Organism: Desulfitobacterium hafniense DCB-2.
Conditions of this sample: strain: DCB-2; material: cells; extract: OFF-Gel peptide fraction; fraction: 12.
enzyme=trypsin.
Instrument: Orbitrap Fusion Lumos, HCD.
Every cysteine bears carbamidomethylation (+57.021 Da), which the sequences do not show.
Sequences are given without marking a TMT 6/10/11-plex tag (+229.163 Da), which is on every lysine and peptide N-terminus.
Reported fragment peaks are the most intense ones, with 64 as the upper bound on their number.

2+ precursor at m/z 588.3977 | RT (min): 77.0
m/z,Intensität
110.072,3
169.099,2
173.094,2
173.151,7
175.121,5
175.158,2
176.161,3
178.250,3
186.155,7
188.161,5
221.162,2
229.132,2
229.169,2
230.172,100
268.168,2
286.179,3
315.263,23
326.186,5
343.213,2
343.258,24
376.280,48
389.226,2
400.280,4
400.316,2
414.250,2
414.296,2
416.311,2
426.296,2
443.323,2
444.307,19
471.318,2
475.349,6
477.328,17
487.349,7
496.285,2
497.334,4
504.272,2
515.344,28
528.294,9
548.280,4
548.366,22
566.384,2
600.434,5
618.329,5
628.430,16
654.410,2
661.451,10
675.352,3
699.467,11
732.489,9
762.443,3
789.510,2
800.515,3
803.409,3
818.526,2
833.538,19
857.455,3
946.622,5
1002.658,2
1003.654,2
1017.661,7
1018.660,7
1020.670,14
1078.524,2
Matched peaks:
m/z 173.094: TA internal
m/z 230.172: tag ion
m/z 268.168: TAI-H2O internal
m/z 286.179: TAI internal
m/z 315.263: a1
m/z 343.258: b1
m/z 376.280: y1
m/z 416.311: a2
m/z 426.296: b2-H2O
m/z 444.307: b2
m/z 477.328: y2
m/z 487.349: a3
m/z 497.334: b3-H2O
m/z 515.344: b3
m/z 548.366: y3
m/z 600.434: a4
m/z 628.430: b4
m/z 661.451: y4
m/z 699.467: b5
m/z 732.489: y5
m/z 800.515: b6
m/z 833.538: y6
Proposed sequence: ITAIATK - 99%
Formula: C48[13C]8H100N10[15N]2O14 | Theoretical neutral mass: 1174.7691 Da | Precursor mass error: +10.0 ppm | Bond coverage: 6 of 6 | Organism: Desulfitobacterium hafniense | Neutral mass: 1174.781 Da | Residues the ladder does not order: none